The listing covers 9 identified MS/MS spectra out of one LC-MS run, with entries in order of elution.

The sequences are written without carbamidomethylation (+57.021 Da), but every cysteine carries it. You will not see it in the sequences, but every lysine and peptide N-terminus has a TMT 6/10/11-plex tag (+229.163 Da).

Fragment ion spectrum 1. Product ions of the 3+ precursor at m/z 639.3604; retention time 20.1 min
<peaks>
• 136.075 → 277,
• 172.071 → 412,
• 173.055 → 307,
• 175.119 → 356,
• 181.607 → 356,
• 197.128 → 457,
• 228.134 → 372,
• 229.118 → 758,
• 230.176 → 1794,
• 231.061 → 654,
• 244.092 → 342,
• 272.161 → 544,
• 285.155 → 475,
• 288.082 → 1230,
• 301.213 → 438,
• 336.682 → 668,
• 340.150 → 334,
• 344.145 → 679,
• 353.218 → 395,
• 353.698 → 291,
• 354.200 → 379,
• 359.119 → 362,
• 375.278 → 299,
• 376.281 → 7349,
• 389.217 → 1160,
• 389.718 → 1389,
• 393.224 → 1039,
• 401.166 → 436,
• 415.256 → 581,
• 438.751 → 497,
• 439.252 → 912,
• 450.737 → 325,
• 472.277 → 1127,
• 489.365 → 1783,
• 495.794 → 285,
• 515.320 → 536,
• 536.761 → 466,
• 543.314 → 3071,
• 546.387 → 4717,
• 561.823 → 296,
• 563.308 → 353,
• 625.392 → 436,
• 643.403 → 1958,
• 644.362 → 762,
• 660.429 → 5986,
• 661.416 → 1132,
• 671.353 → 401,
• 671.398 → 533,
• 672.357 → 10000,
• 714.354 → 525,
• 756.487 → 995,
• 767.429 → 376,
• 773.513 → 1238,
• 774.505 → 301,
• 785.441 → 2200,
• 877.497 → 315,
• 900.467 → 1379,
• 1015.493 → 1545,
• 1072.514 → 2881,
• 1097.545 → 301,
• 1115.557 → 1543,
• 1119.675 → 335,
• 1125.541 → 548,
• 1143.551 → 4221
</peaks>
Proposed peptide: ANGAEIDDGAINGIK
Reliability: 0.99
Modifications: only the fixed ones
Mass error: +9.2 ppm
Explained intensity: 76%
Cleavages seen: 14 of 14
Species: Escherichia coli
Residues the ladder does not order: none
Peak assignments: [(672.357, "b5"), (376.281, "y1"), (660.429, "y4"), (546.387, "y3"), (1143.551, "b10"), (543.314, "b4"), (1072.514, "b9"), (785.441, "b6"), (643.403, "y4-NH3"), (489.365, "y2"), (1015.493, "b8"), (1115.557, "a10"), (900.467, "b7"), (773.513, "y5"), (288.082, "int. DDG"), (472.277, "b3"), (756.487, "y5-NH3"), (644.362, "a5"), (229.118, "int. ID"), (231.061, "int. DD"), (415.256, "b2"), (1125.541, "b10-H2O"), (515.320, "a4"), (285.155, "int. ING"), (301.213, "b1"), (172.071, "int. NG"), (767.429, "b6-H2O"), (228.134, "int. IN"), (244.092, "int. DGA"), (173.055, "int. DG")]

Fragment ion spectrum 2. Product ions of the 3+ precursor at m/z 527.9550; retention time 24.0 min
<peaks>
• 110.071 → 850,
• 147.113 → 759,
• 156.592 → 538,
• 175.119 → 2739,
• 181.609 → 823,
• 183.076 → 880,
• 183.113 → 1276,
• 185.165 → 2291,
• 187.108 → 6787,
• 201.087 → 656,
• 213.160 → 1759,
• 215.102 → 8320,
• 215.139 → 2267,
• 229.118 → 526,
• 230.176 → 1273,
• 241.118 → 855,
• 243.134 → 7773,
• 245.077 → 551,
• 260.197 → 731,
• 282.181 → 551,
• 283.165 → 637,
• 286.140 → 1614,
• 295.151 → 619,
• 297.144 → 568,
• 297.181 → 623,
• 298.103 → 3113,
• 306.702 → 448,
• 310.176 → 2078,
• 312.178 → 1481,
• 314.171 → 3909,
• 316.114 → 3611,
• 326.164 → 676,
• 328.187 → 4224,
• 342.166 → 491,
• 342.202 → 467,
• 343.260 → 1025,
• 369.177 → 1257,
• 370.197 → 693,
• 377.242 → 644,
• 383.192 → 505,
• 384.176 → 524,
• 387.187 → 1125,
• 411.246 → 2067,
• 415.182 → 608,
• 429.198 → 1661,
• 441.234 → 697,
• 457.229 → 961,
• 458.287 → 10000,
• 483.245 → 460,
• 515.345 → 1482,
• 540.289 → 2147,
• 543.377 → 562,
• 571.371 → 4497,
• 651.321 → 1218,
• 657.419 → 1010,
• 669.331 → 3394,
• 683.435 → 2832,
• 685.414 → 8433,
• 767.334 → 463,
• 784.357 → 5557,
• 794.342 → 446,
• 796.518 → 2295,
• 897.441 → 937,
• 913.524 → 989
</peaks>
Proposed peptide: LDINIDEEVHR
Reliability: 0.99
Modifications: only the fixed ones
Mass error: +4.4 ppm
Explained intensity: 26%
Cleavages seen: 7 of 10
Species: Escherichia coli
Residues the ladder does not order: L1-N4
Peak assignments: [(685.414, "b4"), (784.357, "y6"), (669.331, "y5"), (175.119, "y1"), (540.289, "y4"), (411.246, "y3"), (312.178, "y2"), (651.321, "y5-H2O"), (913.524, "b6"), (897.441, "y7"), (110.071, "H immonium"), (326.164, "y5-H2O²⁺"), (295.151, "y2-NH3"), (156.592, "y2²⁺"), (767.334, "y6-NH3")]

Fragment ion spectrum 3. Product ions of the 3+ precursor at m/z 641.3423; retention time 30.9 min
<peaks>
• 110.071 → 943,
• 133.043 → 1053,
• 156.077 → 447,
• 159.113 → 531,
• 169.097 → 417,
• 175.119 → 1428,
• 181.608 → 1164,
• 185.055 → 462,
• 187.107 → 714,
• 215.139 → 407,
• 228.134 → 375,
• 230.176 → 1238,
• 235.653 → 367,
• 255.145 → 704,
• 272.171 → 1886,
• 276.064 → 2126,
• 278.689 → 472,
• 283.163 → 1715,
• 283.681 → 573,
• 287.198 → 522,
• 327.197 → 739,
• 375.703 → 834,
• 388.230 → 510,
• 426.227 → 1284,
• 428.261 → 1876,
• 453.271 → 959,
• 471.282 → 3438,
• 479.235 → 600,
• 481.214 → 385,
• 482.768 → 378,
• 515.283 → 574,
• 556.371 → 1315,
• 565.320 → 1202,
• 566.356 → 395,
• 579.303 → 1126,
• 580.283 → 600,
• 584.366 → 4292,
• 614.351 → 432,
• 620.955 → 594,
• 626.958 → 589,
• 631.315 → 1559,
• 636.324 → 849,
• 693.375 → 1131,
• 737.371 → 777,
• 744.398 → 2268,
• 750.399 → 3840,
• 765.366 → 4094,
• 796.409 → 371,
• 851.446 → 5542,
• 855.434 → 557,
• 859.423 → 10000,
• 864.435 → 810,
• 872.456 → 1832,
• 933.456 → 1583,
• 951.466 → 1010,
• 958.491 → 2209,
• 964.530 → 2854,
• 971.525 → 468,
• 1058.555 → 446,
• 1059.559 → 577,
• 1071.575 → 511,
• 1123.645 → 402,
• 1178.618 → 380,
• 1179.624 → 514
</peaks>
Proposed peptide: GPSICDVLTGGAHGVPR
Reliability: 0.99
Modifications: only the fixed ones
Mass error: +0.4 ppm
Explained intensity: 51%
Cleavages seen: 10 of 16
Species: Escherichia coli
Residues the ladder does not order: G1-C5, G11-A12, G14-V15
Peak assignments: [(859.423, "b6"), (851.446, "y9"), (750.399, "y8"), (964.530, "y10"), (958.491, "b7"), (276.064, "int. CD"), (272.171, "y2"), (428.261, "y4"), (283.163, "y5²⁺"), (175.119, "y1"), (426.227, "y9²⁺"), (565.320, "y5"), (693.375, "y7"), (133.043, "C(cam) immonium"), (110.071, "H immonium"), (375.703, "y8²⁺"), (255.145, "y2-NH3"), (1179.624, "y12 isotope"), (1071.575, "b8"), (215.139, "int. LT"), (1178.618, "y12"), (482.768, "y10²⁺")]

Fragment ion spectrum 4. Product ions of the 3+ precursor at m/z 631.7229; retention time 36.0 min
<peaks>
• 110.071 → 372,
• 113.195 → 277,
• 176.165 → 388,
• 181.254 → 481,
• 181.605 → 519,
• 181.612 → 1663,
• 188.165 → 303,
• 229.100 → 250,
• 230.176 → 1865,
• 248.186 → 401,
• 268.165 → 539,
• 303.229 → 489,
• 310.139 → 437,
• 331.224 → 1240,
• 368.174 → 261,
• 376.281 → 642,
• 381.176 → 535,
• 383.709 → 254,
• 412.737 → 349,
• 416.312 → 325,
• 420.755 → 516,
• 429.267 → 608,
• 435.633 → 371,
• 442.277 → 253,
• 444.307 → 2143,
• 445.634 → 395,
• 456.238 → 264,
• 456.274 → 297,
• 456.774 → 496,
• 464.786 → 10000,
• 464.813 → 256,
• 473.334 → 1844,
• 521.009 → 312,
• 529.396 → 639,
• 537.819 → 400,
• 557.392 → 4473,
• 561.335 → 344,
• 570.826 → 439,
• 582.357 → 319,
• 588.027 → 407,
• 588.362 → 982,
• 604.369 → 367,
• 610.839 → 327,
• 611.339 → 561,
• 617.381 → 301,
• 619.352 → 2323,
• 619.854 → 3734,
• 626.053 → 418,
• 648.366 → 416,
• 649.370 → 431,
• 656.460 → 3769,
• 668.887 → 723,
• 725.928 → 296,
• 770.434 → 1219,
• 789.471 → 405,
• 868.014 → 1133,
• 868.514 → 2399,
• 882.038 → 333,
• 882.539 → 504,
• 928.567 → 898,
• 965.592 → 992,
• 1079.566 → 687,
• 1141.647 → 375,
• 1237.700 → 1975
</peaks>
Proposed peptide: TLIVPPDAPMRPK
Reliability: 0.98
Modifications: only the fixed ones
Mass error: +7.7 ppm
Explained intensity: 58%
Cleavages seen: 9 of 12
Species: Escherichia coli
Residues the ladder does not order: P6-D7, P9-R11
Peak assignments: [(464.786, "y6²⁺"), (557.392, "b3"), (656.460, "b4"), (619.352, "y9²⁺"), (444.307, "b2"), (1237.700, "y9"), (473.334, "y2"), (331.224, "b1"), (965.592, "b7"), (928.567, "y6"), (668.887, "y10²⁺"), (376.281, "y1"), (529.396, "a3"), (429.267, "y5²⁺"), (381.176, "int. PPDA"), (420.755, "y5-NH3²⁺"), (303.229, "a1"), (570.826, "y8²⁺"), (626.053, "p-NH3³⁺"), (610.839, "y9-NH3²⁺"), (416.312, "a2"), (456.274, "y6-NH3²⁺"), (229.100, "int. PM")]

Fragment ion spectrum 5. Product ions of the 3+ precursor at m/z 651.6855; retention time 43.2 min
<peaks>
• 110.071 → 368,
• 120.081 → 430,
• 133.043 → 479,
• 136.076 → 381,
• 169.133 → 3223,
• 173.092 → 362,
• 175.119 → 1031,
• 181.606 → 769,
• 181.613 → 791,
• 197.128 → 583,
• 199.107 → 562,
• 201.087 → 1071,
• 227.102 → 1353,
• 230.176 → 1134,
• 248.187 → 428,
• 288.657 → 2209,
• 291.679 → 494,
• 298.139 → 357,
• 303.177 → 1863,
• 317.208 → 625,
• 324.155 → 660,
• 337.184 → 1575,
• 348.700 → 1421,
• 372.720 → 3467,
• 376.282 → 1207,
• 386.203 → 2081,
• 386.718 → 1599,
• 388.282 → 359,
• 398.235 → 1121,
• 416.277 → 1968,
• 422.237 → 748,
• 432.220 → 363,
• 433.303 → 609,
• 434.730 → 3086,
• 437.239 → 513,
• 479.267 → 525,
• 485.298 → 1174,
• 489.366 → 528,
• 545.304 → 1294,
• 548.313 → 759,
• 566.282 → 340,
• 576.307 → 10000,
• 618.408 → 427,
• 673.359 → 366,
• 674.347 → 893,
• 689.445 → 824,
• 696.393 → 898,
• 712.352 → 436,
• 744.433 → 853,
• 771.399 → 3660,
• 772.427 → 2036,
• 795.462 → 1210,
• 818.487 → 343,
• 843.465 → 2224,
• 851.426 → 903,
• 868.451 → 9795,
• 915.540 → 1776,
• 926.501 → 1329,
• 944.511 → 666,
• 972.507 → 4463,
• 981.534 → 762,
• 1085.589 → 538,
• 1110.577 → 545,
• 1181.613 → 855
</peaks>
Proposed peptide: SVCPVAELPPEIEQR
Reliability: 0.99
Modifications: only the fixed ones
Mass error: +5.5 ppm
Explained intensity: 64%
Cleavages seen: 12 of 14
Species: Escherichia coli
Residues the ladder does not order: S1-C3
Peak assignments: [(576.307, "b3"), (868.451, "y7"), (972.507, "b7"), (771.399, "y6"), (169.133, "int. PV-CO"), (434.730, "y7²⁺"), (843.465, "b6"), (386.203, "y6²⁺"), (772.427, "b5"), (303.177, "y2"), (227.102, "int. PE"), (545.304, "y4"), (201.087, "int. AE"), (175.119, "y1"), (851.426, "y7-NH3"), (674.347, "y5"), (1181.613, "y10"), (981.534, "y8"), (548.313, "a3"), (944.511, "a7"), (324.155, "int. PPE"), (197.128, "int. PV"), (199.107, "int. PE-CO"), (1110.577, "y9"), (1085.589, "b8"), (437.239, "int. ELPP"), (133.043, "C(cam) immonium"), (673.359, "b4"), (432.220, "y3"), (173.092, "int. AE-CO"), (566.282, "int. PPEIE")]

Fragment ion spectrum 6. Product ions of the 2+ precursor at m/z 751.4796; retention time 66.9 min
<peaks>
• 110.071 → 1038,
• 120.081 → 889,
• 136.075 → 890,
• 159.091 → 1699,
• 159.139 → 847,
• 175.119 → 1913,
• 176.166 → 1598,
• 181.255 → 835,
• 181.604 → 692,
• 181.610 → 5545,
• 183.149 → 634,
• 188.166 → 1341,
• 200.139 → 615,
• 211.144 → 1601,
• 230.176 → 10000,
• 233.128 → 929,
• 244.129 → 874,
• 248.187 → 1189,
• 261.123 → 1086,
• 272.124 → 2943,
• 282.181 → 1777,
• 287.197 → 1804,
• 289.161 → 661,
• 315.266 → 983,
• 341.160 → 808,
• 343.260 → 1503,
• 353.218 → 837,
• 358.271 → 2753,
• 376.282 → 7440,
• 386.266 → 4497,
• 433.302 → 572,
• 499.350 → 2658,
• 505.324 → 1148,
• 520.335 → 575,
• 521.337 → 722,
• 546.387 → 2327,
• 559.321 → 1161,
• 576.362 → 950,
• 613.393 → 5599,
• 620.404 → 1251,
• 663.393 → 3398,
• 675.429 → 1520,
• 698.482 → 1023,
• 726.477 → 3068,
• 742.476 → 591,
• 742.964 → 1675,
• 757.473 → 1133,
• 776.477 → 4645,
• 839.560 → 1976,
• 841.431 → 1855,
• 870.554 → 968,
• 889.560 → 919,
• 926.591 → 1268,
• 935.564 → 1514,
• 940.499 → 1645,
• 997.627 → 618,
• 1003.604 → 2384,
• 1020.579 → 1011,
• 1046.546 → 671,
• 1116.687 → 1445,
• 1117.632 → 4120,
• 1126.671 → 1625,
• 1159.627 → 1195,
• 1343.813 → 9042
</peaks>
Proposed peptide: GVINILSAEK
Reliability: 0.99
Modifications: only the fixed ones
Mass error: +11.0 ppm
Explained intensity: 42%
Cleavages seen: 9 of 9
Species: Escherichia coli
Residues the ladder does not order: none
Peak assignments: [(376.282, "y1"), (613.393, "b4"), (776.477, "y5"), (386.266, "b2"), (663.393, "y4"), (726.477, "b5"), (358.271, "a2"), (499.350, "b3"), (1003.604, "y7"), (839.560, "b6"), (287.197, "b1"), (742.964, "p-NH3²⁺"), (1126.671, "b9"), (1116.687, "y8"), (926.591, "b7"), (559.321, "y3-NH3"), (505.324, "y2"), (698.482, "a5"), (576.362, "y3"), (889.560, "y6"), (997.627, "b8"), (742.476, "p-H2O²⁺")]

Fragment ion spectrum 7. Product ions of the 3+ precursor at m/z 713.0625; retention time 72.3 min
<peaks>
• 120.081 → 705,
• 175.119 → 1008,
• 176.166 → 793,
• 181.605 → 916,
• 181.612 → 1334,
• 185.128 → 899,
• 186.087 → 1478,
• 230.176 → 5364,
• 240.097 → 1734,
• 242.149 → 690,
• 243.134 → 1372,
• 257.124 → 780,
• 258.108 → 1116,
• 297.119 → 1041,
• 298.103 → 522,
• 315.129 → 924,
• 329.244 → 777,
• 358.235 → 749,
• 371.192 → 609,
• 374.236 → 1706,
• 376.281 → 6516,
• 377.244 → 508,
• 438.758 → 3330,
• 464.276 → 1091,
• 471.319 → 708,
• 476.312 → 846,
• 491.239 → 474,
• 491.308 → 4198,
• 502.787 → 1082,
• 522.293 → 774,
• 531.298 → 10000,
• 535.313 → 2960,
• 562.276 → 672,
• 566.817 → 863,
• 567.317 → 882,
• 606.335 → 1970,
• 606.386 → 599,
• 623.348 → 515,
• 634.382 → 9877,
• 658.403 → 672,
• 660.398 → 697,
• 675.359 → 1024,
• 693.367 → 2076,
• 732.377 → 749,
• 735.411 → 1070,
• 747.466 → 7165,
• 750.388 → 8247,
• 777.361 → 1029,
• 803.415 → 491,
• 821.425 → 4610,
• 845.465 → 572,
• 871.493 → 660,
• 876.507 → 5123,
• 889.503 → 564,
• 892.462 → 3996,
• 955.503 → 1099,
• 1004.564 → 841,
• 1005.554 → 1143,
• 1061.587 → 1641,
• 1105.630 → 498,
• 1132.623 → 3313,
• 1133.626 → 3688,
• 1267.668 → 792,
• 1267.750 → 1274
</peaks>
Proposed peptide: FSAVLEQGAIAAGSDDK
Reliability: 0.99
Modifications: only the fixed ones
Mass error: +8.8 ppm
Explained intensity: 64%
Cleavages seen: 16 of 16
Species: Escherichia coli
Residues the ladder does not order: none
Peak assignments: [(634.382, "b4"), (750.388, "y5"), (747.466, "b5"), (376.281, "y1"), (876.507, "b6"), (821.425, "y6"), (491.308, "y2"), (892.462, "y7"), (1133.626, "y10"), (1132.623, "b9"), (535.313, "b3"), (693.367, "y4"), (606.335, "y3"), (240.097, "int. EQ-H2O"), (1061.587, "b8"), (186.087, "int. QG"), (243.134, "int. LE"), (1005.554, "y8"), (258.108, "int. EQ"), (464.276, "b2"), (675.359, "y4-H2O"), (185.128, "int. AI"), (567.317, "y10²⁺"), (1004.564, "b7"), (257.124, "int. QGA"), (732.377, "y5-H2O"), (120.081, "F immonium"), (606.386, "a4"), (377.244, "b1"), (803.415, "y6-H2O")]

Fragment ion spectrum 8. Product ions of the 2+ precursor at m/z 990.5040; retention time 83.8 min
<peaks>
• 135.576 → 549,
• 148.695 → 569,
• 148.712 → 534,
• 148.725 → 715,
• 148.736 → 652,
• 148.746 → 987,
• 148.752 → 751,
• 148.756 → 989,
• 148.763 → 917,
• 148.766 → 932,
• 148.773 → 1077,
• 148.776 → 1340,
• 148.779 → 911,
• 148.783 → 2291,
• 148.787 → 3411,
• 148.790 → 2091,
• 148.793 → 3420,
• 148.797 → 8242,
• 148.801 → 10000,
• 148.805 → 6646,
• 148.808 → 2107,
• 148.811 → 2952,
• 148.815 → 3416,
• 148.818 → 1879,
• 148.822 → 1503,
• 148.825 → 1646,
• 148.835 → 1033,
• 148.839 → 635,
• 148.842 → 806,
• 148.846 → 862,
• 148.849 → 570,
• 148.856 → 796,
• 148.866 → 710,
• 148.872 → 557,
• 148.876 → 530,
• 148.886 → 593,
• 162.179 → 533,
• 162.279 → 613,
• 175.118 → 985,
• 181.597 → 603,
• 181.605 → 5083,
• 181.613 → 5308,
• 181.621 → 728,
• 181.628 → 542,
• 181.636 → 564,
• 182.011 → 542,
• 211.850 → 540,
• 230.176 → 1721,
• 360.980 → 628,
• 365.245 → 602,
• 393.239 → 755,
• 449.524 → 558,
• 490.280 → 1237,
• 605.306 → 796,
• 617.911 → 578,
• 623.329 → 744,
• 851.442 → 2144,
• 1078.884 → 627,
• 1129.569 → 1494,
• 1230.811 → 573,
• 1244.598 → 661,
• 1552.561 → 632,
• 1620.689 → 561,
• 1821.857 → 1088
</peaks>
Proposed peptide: YETIDAPQIDDLMAR
Reliability: 0.90
Modifications: only the fixed ones
Mass error: +3.1 ppm
Explained intensity: 10%
Cleavages seen: 7 of 14
Species: Escherichia coli
Residues the ladder does not order: E2-T3, A6-D10, L12-A14
Peak assignments: [(851.442, "b5"), (1129.569, "y10"), (490.280, "y4"), (175.118, "y1"), (605.306, "y5"), (393.239, "b1"), (623.329, "b3"), (1244.598, "y11"), (365.245, "a1")]

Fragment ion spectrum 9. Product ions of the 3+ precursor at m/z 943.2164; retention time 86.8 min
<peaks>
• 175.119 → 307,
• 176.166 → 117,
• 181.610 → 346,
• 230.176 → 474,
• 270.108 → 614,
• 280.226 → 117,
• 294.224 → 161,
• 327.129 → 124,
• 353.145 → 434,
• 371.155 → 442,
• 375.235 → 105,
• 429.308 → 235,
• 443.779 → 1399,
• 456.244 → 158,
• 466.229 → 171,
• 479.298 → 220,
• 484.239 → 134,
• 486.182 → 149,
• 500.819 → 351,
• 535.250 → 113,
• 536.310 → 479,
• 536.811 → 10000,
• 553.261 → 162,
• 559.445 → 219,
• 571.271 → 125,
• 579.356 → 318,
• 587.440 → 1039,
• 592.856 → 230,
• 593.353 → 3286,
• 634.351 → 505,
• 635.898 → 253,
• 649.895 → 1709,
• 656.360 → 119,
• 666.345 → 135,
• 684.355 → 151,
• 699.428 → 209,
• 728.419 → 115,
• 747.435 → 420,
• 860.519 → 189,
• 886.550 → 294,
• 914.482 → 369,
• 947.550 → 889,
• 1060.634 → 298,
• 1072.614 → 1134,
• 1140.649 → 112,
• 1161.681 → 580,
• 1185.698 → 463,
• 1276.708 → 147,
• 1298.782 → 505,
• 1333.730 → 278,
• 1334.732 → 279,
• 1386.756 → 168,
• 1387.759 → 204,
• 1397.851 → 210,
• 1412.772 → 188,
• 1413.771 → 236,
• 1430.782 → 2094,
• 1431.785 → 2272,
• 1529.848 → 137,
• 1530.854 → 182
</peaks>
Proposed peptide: KPSDADILVPGDTISLIGTTSLR
Reliability: 0.99
Modifications: only the fixed ones
Mass error: +5.8 ppm
Explained intensity: 85%
Cleavages seen: 17 of 22
Species: Escherichia coli
Residues the ladder does not order: P2-D4, G18-T20, S21-L22
Peak assignments: [(536.811, "b6²⁺"), (593.353, "b7²⁺"), (1431.785, "y14 isotope"), (1430.782, "y14"), (649.895, "b8²⁺"), (443.779, "b4²⁺"), (1072.614, "b6"), (587.440, "b1"), (947.550, "y9"), (270.108, "int. PGD"), (1161.681, "y11"), (634.351, "y6"), (1298.782, "b8"), (1185.698, "b7"), (371.155, "int. PSDA"), (747.435, "y7"), (175.119, "y1"), (1060.634, "y10"), (886.550, "b4"), (1334.732, "y13 isotope"), (1333.730, "y13"), (1413.771, "y14-NH3"), (479.298, "b5²⁺"), (559.445, "a1"), (1397.851, "b9"), (699.428, "b9²⁺"), (860.519, "y8"), (1412.772, "y14-H2O"), (1530.854, "y15 isotope"), (294.224, "b1²⁺"), (486.182, "int. PSDAD"), (1276.708, "y12"), (1529.848, "y15"), (484.239, "int. PGDTI"), (375.235, "y3")]

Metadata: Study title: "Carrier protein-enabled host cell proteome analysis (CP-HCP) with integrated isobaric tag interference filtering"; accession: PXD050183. The material is from Escherichia coli. Conditions of this sample: strain: DH5-alpha; material: cell lysate digest; medium: LB broth. Digested with trypsin. MS instrument: Orbitrap Fusion | fragmentation: HCD.